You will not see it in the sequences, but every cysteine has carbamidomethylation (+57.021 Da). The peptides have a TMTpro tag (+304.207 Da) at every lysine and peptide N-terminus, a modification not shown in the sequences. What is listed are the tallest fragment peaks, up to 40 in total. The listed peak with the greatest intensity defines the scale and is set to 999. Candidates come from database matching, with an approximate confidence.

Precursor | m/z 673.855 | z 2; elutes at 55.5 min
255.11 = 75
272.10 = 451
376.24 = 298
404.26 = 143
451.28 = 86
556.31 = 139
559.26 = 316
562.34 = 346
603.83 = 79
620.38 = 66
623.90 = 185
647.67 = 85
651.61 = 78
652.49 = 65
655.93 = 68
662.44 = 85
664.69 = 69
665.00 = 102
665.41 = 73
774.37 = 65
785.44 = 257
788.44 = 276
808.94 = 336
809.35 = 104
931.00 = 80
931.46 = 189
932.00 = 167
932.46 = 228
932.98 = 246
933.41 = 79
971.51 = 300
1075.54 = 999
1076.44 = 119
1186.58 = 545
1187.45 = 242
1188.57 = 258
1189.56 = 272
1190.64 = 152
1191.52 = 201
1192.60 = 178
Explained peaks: y2 +PR = 272.10 | y5 +TGE = 559.26 | y7 +PE = 785.44 | y8 +W = 971.51 | b1 +A = 376.24 | b2 +W = 562.34 | b4 +PE = 788.44 | b7 +TGE = 1075.54 | y2-17 = 255.11 | precursor-18^2 = 665.00 | b7 iso1 = 1076.44
Sequence: AWPETGEPR
Conf.: near certain
Mods: only the fixed ones; Share of listed intensity explained: 44%; Taxon: Streptomyces formicae

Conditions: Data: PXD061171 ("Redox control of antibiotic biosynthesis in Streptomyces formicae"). The biological material was derived from Streptomyces formicae. Recorded for this sample: material: whole-cell biomass; medium: SFM agar; time: 5 days growth. The peptides come from proteins digested with trypsin. Fragmentation by CID; spectra measured on Orbitrap Eclipse. Fragment tolerance: 0.5 m/z.